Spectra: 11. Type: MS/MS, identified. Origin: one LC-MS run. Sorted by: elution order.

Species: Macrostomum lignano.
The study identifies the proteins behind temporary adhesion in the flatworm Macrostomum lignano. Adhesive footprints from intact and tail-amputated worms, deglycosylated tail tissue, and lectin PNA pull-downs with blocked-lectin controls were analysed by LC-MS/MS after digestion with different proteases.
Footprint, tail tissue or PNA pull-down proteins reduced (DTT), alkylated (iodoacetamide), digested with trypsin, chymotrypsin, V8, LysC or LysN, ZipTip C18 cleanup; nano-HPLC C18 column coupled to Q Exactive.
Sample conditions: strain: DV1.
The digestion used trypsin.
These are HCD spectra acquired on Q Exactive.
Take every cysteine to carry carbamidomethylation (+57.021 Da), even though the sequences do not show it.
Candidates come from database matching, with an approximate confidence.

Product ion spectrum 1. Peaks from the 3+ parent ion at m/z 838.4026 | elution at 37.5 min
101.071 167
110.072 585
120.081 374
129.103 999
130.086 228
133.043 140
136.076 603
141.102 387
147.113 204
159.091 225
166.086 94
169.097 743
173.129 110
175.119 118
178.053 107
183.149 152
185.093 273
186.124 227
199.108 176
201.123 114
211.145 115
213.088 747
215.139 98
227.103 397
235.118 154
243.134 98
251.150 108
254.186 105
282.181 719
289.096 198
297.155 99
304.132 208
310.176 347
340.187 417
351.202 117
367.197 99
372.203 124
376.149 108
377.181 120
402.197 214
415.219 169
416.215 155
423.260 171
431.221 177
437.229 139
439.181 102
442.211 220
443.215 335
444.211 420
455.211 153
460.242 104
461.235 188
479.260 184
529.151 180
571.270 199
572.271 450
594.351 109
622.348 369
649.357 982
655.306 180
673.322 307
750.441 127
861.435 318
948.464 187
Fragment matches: 147.113 is y1, 310.176 is y2, 423.260 is y3, 649.357 is y5, 861.435 is y7, 431.221 is y7^2+, 948.464 is y8, 186.124 is b2, 372.203 is b3, 622.348 is b5, 129.103 is y1-H2O, 130.086 is y1-NH3, 169.097 is b2-NH3, 416.215 is b7-NH3^2+, 594.351 is a5, 340.187 is PEI internal, 376.149 is PDY internal, 437.229 is WIH internal, 439.181 is PDPE internal, 455.211 is PEID internal, 110.072 is Imm-H, 136.076 is Imm-Y, 159.091 is Imm-W
Leading candidate: GKWIHPEIDNPDYSPDPELYK
Certainty: 90%
Elemental formula: C116H165N27O36
Bond coverage: 9 of 20

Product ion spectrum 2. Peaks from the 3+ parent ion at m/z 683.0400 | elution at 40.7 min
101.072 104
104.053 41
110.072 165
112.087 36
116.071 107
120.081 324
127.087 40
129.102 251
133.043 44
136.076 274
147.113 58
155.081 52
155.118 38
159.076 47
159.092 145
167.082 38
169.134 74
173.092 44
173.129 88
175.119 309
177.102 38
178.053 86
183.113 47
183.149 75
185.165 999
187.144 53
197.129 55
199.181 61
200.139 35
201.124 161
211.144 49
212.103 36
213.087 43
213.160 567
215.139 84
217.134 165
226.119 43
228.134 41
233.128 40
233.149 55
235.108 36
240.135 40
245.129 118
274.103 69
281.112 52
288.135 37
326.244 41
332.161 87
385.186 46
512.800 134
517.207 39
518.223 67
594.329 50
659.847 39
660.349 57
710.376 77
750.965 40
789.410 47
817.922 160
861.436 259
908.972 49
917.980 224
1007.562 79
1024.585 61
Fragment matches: 175.119 is y1, 1024.585 is y9, 512.800 is y9^2+, 594.329 is y10^2+, 659.847 is y11^2+, 710.376 is y12^2+, 789.410 is y14^2+, 817.922 is y15^2+, 861.436 is y16^2+, 917.980 is y17^2+, 213.160 is b2, 326.244 is b3, 1007.562 is y9-NH3, 908.972 is y17-H2O^2+, 185.165 is a2, 127.087 is PG-CO internal, 155.081 is PG internal, 159.076 is GT internal, 173.129 is LS-CO internal, 183.113 is LS-H2O internal, 183.149 is LP-CO internal, 201.124 is LS internal, 211.144 is LP internal, 104.053 is Imm-M, 112.087 is Imm-R-NH3, 136.076 is Imm-Y, 660.349 is y11^2+ 13C
Leading candidate: IVLSGGTTMYPGLPSRLER
Certainty: 99%
Elemental formula: C90H151N25O27S
Bond coverage: 9 of 18

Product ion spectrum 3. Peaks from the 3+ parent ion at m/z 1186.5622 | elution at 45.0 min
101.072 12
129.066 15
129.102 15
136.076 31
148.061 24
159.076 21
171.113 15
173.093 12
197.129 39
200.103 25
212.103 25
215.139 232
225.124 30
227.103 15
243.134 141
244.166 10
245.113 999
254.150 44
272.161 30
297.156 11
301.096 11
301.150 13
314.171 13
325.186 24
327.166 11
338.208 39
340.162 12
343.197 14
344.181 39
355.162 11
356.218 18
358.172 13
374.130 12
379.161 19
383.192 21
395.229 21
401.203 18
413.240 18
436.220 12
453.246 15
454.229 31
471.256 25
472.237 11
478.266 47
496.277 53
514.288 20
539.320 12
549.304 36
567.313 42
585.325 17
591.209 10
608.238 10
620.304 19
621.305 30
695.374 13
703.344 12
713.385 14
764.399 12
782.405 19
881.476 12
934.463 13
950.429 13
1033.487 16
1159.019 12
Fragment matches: 148.061 is y1, 245.113 is y2, 344.181 is y3, 243.134 is b2, 356.218 is b3, 413.240 is b4, 514.288 is b5, 585.325 is b6, 713.385 is b7, 227.103 is y2-H2O, 225.124 is b2-H2O, 338.208 is b3-H2O, 395.229 is b4-H2O, 496.277 is b5-H2O, 567.313 is b6-H2O, 695.374 is b7-H2O, 782.405 is b8-H2O, 881.476 is b9-H2O, 215.139 is a2, 159.076 is GT internal, 171.113 is LG internal, 173.093 is TA internal, 197.129 is VP internal, 200.103 is AQ internal, 212.103 is NP internal, 254.150 is LGT-H2O internal, 272.161 is LGT internal, 301.150 is TAQ internal, 343.197 is DKV internal, 358.172 is GTAQ internal, 374.130 is DGSN internal, 379.161 is GSYA internal, 101.072 is Imm-Q, 136.076 is Imm-Y
Leading candidate: EILGTAQSVGCTVDGSNPHDIIDKVNDGSYAVPE
Certainty: 90%
Elemental formula: C150H237N41O57S
Bond coverage: 9 of 33

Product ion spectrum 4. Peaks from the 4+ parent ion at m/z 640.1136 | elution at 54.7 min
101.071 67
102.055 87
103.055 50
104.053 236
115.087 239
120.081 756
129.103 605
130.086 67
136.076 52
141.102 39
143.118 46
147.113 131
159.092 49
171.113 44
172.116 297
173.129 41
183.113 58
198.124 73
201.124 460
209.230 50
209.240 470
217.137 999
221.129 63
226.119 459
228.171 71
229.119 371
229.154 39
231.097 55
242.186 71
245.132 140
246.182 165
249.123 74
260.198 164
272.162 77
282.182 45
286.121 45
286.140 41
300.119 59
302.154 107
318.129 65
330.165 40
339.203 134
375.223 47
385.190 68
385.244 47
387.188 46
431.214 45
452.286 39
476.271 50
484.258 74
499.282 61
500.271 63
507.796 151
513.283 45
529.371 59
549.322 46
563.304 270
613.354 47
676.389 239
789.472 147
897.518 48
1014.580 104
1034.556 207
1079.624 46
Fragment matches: 147.113 is y1, 246.182 is y2, 375.223 is y3, 476.271 is y4, 563.304 is y5, 676.389 is y6, 789.472 is y7, 1014.580 is y9, 507.796 is y9^2+, 229.119 is b2, 330.165 is b3, 387.188 is b4, 500.271 is b5, 613.354 is b6, 129.103 is y1-H2O, 130.086 is y1-NH3, 228.171 is y2-H2O, 229.154 is y2-NH3, 499.282 is y9-NH3^2+, 201.124 is a2, 272.162 is TGI internal, 286.121 is PGM internal, 300.119 is STE-H2O internal, 318.129 is STE internal, 339.203 is PQI internal, 385.190 is PGMV internal, 385.244 is TGIL internal, 431.214 is LSTE internal, 452.286 is PQIL internal, 484.258 is PGMVV internal, 101.071 is Imm-Q, 102.055 is Imm-E, 104.053 is Imm-M, 120.081 is Imm-F
Leading candidate: VETGILKPGMVVTFAPQILSTEVK
Certainty: 99%
Elemental formula: C117H197N27O34S
Bond coverage: 13 of 23

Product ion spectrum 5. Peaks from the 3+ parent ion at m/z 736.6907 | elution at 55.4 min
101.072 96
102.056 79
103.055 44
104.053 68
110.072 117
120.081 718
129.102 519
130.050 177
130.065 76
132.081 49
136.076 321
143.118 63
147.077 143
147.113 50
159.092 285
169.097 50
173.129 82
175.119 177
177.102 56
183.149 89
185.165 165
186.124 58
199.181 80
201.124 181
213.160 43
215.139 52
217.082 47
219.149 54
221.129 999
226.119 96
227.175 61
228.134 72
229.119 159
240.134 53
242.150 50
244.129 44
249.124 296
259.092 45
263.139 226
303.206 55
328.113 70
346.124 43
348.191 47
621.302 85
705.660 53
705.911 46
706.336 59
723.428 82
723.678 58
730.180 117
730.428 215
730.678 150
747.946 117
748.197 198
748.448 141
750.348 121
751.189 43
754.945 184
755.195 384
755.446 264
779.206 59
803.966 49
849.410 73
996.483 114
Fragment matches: 175.119 is y1, 621.302 is y5, 750.348 is y6, 849.410 is y7, 996.483 is y8, 249.124 is b2, 348.191 is b3, 221.129 is a2, 730.678 is parent-H2O^3+, 328.113 is EES-H2O internal, 346.124 is EES internal, 102.056 is Imm-E, 104.053 is Imm-M, 120.081 is Imm-F, 136.076 is Imm-Y
Leading candidate: TFVEESIYDKFVEMSVER
Certainty: 90%
Elemental formula: C99H150N22O33S
Bond coverage: 7 of 17

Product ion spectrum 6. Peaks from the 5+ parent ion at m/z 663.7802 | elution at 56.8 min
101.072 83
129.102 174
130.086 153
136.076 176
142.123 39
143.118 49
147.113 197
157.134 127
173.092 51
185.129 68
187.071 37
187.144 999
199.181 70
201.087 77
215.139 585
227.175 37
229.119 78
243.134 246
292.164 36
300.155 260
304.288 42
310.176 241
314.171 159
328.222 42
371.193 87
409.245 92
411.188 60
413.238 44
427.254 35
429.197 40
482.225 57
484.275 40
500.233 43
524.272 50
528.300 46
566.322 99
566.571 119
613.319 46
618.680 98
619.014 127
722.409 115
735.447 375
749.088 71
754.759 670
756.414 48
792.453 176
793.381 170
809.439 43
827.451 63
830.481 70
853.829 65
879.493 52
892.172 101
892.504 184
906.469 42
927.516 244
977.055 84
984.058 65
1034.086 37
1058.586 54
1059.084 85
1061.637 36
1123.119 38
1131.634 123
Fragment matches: 147.113 is y1, 310.176 is y2, 409.245 is y3, 524.272 is y4, 735.447 is y12^2+, 722.409 is y18^3+, 754.759 is y19^3+, 792.453 is y20^3+, 853.829 is y22^3+, 892.172 is y23^3+, 215.139 is b2, 328.222 is b3, 528.300 is b5, 756.414 is b7, 827.451 is b8, 129.102 is y1-H2O, 130.086 is y1-NH3, 292.164 is y2-H2O, 1123.119 is y19-NH3^2+, 809.439 is b8-H2O, 187.144 is a2, 157.134 is AL-CO internal, 173.092 is EA-CO internal, 185.129 is AL internal, 187.071 is DA internal, 199.181 is LI-CO internal, 201.087 is EA internal, 227.175 is LI internal, 229.119 is LD internal, 243.134 is IE internal, 300.155 is ALD internal, 314.171 is IEA internal, 371.193 is ALDA internal, 413.238 is LDAI internal, 427.254 is LIEA internal, 429.197 is EALD internal, 101.072 is Imm-Q, 136.076 is Imm-Y, 892.504 is y23^3+ 13C
Leading candidate: TLIEALDAIIPPERPTDKPLRLPLQDVYK
Certainty: 98%
Elemental formula: C152H252N38O44
Bond coverage: 14 of 28

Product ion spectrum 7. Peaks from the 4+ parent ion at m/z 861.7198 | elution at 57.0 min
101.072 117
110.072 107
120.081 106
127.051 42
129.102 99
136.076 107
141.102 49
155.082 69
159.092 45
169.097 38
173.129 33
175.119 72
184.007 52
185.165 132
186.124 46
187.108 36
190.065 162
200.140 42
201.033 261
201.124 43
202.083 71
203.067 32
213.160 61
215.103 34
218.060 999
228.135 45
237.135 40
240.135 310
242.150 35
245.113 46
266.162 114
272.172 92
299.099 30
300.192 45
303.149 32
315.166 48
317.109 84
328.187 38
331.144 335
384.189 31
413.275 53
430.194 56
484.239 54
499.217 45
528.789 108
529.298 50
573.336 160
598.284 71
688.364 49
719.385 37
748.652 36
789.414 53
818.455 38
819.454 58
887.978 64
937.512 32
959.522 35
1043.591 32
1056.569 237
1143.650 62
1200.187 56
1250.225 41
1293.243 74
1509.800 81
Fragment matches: 175.119 is y1, 272.172 is y2, 186.124 is y3^2+, 573.336 is y5, 688.364 is y6, 789.414 is y7, 959.522 is y9, 1056.569 is y10, 528.789 is y10^2+, 1509.800 is y15, 819.454 is y16^2+, 887.978 is y17^2+, 937.512 is y18^2+, 1043.591 is y20^2+, 1143.650 is y22^2+, 1200.187 is y23^2+, 1293.243 is y25^2+, 218.060 is b2, 331.144 is b3, 228.135 is y4-NH3^2+, 190.065 is a2, 303.149 is a3, 155.082 is GP internal, 169.097 is SV-H2O internal, 173.129 is LS-CO internal, 185.165 is IV-CO internal, 187.108 is SV internal, 201.124 is LS internal, 202.083 is SN internal, 203.067 is DS internal, 213.160 is IV internal, 215.103 is VD internal, 237.135 is VH internal, 266.162 is HK internal, 299.099 is DSN-H2O internal, 300.192 is LSV internal, 315.166 is SNL internal, 317.109 is DSN internal, 328.187 is IVD internal, 413.275 is LSVL internal, 430.194 is DSNL internal, 484.239 is PGLTD internal, 110.072 is Imm-H
Leading candidate: GCIVDSNLSVLSLVIVHKGPGEIPGLTDTTVPR
Certainty: 99%
Elemental formula: C151H255N41O48S
Bond coverage: 18 of 32

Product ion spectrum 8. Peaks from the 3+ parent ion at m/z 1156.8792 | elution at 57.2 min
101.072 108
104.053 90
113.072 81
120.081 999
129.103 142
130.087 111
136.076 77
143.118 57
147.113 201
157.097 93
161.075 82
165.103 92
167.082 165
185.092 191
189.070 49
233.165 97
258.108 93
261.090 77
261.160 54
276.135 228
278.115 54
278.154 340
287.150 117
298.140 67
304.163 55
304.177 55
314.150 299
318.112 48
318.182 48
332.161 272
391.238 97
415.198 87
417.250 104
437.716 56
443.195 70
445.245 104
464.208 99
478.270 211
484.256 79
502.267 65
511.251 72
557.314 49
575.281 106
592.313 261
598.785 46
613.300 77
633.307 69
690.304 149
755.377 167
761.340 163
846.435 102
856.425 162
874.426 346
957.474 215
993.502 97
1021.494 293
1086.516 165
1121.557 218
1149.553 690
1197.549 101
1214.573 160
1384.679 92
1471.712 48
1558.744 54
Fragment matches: 147.113 is y1, 278.154 is y2, 391.238 is y3, 478.270 is y4, 592.313 is y5, 755.377 is y6, 856.425 is y7, 957.474 is y8, 1086.516 is y9, 1214.573 is y10, 1384.679 is y12, 1471.712 is y13, 1558.744 is y14, 304.177 is b2, 464.208 is b3, 690.304 is b5, 761.340 is b6, 874.426 is b7, 437.716 is b7^2+, 1021.494 is b8, 511.251 is b8^2+, 1149.553 is b9, 575.281 is b9^2+, 129.103 is y1-H2O, 130.087 is y1-NH3, 1197.549 is y10-NH3, 598.785 is y10-H2O^2+, 287.150 is b2-NH3, 846.435 is a7, 993.502 is a8, 1121.557 is a9, 157.097 is PS-CO internal, 161.075 is GM-CO internal, 167.082 is PS-H2O internal, 185.092 is PS internal, 189.070 is GM internal, 233.165 is LF-CO internal, 258.108 is QE internal, 261.090 is ME internal, 261.160 is LF internal, 276.135 is FQ internal, 278.115 is YN internal, 298.140 is PEA internal, 314.150 is PSF-H2O internal, 318.112 is GME internal, 318.182 is FLG internal, 332.161 is PSF internal, 445.245 is PSFL internal, 502.267 is PSFLG internal, 633.307 is PSFLGM internal, 101.072 is Imm-Q, 104.053 is Imm-M, 120.081 is Imm-F, 136.076 is Imm-Y
Leading candidate: FRCPEALFQPSFLGMESSGIQETTYNSIMK
Certainty: 99%
Elemental formula: C153H234N38O48S3
Bond coverage: 20 of 29

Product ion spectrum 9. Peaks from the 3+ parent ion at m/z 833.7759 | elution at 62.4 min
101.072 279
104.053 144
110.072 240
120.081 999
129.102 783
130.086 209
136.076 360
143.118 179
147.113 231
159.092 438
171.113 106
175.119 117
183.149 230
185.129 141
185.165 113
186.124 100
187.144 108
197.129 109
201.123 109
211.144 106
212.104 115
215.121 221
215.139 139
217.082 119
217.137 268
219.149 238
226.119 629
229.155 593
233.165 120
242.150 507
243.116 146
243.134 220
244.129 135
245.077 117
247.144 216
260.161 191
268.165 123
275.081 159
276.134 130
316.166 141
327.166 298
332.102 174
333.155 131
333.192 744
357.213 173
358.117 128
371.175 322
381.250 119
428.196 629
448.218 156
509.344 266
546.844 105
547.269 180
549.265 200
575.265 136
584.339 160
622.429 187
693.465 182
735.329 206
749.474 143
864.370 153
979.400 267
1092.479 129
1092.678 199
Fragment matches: 147.113 is y1, 333.192 is y2, 448.218 is y3, 549.265 is y4, 735.329 is y6, 864.370 is y7, 979.400 is y8, 1092.479 is y9, 244.129 is b3, 357.213 is b4, 584.339 is b6, 1092.678 is b11, 546.844 is b11^2+, 129.102 is y1-H2O, 130.086 is y1-NH3, 316.166 is y2-NH3, 226.119 is b3-H2O, 268.165 is PLG internal, 381.250 is PLGI internal, 101.072 is Imm-Q, 104.053 is Imm-M, 159.092 is Imm-W
Leading candidate: GSVIQVKPLGILAMIDEGETDWK
Certainty: 99%
Elemental formula: C112H183N27O35S
Bond coverage: 12 of 22

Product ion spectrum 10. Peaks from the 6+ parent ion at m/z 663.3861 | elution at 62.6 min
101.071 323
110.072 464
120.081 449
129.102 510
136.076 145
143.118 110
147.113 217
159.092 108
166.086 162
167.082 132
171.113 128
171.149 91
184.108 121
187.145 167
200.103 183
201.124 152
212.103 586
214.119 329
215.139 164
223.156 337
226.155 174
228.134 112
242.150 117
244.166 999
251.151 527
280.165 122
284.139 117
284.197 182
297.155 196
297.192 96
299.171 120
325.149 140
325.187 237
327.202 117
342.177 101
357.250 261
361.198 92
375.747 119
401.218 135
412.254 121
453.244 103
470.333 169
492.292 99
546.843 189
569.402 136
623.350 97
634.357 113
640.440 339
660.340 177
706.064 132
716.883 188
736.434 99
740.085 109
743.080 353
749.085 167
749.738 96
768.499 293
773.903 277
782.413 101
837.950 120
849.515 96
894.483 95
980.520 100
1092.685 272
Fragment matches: 147.113 is y1, 244.166 is y2, 357.250 is y3, 470.333 is y4, 569.402 is y5, 640.440 is y6, 768.499 is y7, 1092.685 is y10, 546.843 is y10^2+, 251.151 is b2, 492.292 is b4, 660.340 is b11^2+, 716.883 is b12^2+, 773.903 is b13^2+, 837.950 is b14^2+, 634.357 is b16^3+, 749.085 is b20^3+, 129.102 is y1-H2O, 226.155 is y2-H2O, 361.198 is b3-H2O, 223.156 is a2, 143.118 is AV-CO internal, 171.113 is AV internal, 184.108 is PN-CO internal, 187.145 is TI-CO internal, 200.103 is AQ internal, 201.124 is LS internal, 212.103 is PN internal, 214.119 is GGV internal, 215.139 is TI internal, 228.134 is LN internal, 242.150 is LQ internal, 284.197 is AVL internal, 299.171 is QAV internal, 325.187 is LPN internal, 327.202 is GGVL internal, 342.177 is QGGV internal, 412.254 is IQAV internal, 453.244 is PNIQ internal, 623.350 is PNIQAV internal, 101.071 is Imm-Q, 110.072 is Imm-H
Leading candidate: HLQLAIRNDEELNKLLSGVTIAQGGVLPNIQAVLLPK
Certainty: 90%
Elemental formula: C178H304N50O52
Bond coverage: 16 of 36

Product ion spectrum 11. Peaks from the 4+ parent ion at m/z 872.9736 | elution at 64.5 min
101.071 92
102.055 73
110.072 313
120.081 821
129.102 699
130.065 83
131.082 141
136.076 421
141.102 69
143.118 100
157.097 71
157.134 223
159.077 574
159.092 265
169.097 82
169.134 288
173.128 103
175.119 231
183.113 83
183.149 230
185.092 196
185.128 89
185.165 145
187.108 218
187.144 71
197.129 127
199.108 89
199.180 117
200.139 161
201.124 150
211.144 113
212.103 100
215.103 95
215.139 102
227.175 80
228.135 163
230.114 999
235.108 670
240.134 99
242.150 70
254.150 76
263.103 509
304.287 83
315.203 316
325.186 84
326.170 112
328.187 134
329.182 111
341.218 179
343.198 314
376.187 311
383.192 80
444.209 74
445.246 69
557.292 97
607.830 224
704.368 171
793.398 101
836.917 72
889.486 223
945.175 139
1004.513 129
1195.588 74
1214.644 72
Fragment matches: 175.119 is y1, 704.368 is y7, 889.486 is y9, 445.246 is y9^2+, 1004.513 is y10, 1214.644 is y12, 607.830 is y12^2+, 945.175 is y28^3+, 159.077 is b2, 230.114 is b3, 343.198 is b4, 557.292 is b6, 212.103 is b3-H2O, 325.186 is b4-H2O, 131.082 is a2, 315.203 is a4, 242.150 is GAI internal, 254.150 is PVG internal, 326.170 is PID internal, 328.187 is IVD internal, 341.218 is GAIV internal, 383.192 is PVGE internal, 102.055 is Imm-E
Leading candidate: TGAIVDVPVGEELLGRVVDALGNPIDGKGAINSSR
Certainty: 90%
Elemental formula: C150H254N44O51
Bond coverage: 10 of 34